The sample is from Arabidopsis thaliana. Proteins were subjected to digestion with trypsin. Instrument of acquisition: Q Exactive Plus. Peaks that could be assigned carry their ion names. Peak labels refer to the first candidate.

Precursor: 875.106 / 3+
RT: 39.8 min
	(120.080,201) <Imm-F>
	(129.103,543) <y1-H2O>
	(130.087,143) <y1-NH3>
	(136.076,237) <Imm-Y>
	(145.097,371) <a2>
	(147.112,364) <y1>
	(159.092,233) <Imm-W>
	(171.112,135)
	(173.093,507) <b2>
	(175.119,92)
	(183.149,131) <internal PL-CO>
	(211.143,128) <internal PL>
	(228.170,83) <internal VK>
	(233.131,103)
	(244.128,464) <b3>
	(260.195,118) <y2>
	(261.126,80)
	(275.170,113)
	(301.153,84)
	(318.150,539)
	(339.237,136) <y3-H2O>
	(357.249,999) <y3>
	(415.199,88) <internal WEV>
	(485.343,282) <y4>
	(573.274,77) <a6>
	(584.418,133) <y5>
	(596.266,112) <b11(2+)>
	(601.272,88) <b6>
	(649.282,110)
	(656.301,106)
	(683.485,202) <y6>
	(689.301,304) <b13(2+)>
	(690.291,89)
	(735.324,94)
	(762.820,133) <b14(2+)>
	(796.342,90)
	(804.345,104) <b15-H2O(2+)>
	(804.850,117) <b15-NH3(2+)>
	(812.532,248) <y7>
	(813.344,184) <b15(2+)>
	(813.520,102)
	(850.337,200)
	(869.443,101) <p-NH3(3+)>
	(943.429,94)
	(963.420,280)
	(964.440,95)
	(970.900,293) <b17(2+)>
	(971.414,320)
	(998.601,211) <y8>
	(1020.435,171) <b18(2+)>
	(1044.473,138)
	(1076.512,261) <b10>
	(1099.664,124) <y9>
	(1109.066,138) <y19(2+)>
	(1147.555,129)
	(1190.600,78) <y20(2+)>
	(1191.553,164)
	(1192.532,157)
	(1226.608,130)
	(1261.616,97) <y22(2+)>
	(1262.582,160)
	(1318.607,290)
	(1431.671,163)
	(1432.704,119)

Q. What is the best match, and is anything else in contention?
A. TAAYGHFGRDDADFTWEVVKPLK
Estimated probability: 0.99

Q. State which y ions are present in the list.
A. y1, y2, y3, y4, y5, y6, y7, y8, y9, y19, y20 and y22.

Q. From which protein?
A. S-adenosylmethionine synthase 4 (METK4, Q9LUT2), residues 365 to 387; it is shared, with other genes numbering 1.

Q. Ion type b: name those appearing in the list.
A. b2, b3, b6, b10, b11, b13, b14, b15, b17 and b18.

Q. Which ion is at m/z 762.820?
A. The peak at m/z 762.820 comes from b14(2+), that is, the first 14 residues (TAAYGHFGRDDADF), charge 2+.